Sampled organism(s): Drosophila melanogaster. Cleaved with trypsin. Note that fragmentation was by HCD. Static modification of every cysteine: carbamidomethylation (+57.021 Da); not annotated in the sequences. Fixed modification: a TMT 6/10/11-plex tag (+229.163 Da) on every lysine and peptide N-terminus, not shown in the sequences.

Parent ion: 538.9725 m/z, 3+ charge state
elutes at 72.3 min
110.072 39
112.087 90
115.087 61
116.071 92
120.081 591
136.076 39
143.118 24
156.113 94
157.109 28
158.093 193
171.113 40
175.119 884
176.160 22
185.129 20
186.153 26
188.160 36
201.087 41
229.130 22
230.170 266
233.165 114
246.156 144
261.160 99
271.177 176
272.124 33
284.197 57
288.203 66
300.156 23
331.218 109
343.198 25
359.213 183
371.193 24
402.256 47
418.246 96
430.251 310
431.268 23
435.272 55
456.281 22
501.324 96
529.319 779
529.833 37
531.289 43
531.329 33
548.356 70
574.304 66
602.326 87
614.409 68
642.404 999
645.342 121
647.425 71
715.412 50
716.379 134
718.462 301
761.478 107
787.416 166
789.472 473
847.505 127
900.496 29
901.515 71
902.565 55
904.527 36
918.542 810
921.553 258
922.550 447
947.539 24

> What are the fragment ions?
175.12 y1 +R; 246.16 y2 +A; 531.29 y5 +VAD; 602.33 y6 +A; 715.41 y7 +I; 574.30 b4; 645.34 b5 +A; 716.38 b6 +A; 787.42 b7 +A; 900.50 b8 +I; 157.11 y1-H2O; 158.09 y1-NH3; 229.13 y2-NH3; 112.09 immonium R-NH3; 230.17 cleaved tag

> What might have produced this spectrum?
ASGEAAAIIAVADAR
Confidence: very high, 99%